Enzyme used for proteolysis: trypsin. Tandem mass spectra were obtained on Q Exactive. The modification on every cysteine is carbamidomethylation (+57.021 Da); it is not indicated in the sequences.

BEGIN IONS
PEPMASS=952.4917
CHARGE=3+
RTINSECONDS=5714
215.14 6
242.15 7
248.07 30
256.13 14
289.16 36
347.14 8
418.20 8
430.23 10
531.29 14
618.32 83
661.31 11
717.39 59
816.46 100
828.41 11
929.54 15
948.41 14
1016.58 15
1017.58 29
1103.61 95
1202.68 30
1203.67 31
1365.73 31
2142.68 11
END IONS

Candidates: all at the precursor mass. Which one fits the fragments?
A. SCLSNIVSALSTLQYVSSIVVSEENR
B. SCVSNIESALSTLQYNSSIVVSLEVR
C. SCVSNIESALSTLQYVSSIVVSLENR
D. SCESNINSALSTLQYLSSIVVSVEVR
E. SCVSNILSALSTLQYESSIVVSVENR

C
Matches (b and y ions) = 3 for A, 6 for B, 15 for C, 1 for D and 5 for E.

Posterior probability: 99%
Peak labels: 215.14 internal-TL | 242.15 internal-LQ | 248.07 b2 | 289.16 y2 | 347.14 b3 | 418.20 y3 | 531.29 y4 | 618.32 y5 | 661.31 b6 | 717.39 y6 | 816.46 y7 | 929.54 y8 | 948.41 b9 | 1016.58 y9 | 1103.61 y10 | 1202.68 y11 | 1365.73 y12